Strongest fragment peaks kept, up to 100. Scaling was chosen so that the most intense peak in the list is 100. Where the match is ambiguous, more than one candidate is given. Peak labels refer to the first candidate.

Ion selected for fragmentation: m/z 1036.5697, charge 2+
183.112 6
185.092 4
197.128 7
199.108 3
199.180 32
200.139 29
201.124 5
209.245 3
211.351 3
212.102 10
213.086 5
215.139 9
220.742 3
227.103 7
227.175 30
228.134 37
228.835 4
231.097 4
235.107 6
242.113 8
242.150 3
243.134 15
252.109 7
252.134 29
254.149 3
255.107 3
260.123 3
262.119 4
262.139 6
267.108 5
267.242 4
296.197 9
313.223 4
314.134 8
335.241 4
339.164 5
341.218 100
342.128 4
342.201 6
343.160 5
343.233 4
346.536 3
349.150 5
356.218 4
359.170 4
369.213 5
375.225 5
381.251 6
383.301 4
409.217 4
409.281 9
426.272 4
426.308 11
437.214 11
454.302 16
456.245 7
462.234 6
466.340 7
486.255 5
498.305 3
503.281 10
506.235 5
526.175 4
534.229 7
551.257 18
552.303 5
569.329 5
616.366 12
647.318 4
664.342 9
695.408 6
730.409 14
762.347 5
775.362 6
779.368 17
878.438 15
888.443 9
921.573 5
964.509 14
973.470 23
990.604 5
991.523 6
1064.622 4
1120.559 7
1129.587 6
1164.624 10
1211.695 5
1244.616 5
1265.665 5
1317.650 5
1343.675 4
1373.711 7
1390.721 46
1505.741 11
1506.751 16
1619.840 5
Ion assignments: 341.218 [b3+] | 1390.721 [y12+] | 199.180 [a2+] | 227.175 [b2+] | 454.302 [b4+] | 1506.751 [y13+ iso1] | 730.409 [y6+] | 964.509 [y8+] | 616.366 [y5+] | 1505.741 [y13+] | 426.308 [a4+] | 503.281 [y4+] | 1164.624 [y10+] | 314.134 [internal PES] | 456.245 [internal NLLD] | 342.201 [internal LLD] | 262.139 [y2+] | 462.234 [internal LSFN] | 375.225 [y3+] | 349.150 [internal SFN] | 486.255 [y4-NH3+] | 313.223 [a3+] | 342.128 [internal DPE]
Possible sequences: {"ILNLLDPESLSFNLQIDK": "99%"}
Chemical formula: C94H154N22O30
Mass error: +2.3 ppm
Share of listed intensity explained: 42%
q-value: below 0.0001
Protein's organism: Chlorobaculum tepidum
Precursor neutral mass: 2071.125 Da
Residues whose order the peaks leave open: P7-E8, S9-L10, S11-F12, D17-K18

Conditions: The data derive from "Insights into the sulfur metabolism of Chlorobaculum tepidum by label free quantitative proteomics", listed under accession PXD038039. Derived from Chlorobaculum tepidum TLS. Experimental condition: material: whole cell lysate; time: 20 hours post incubation. Cleaved with trypsin. The method of fragmentation was HCD.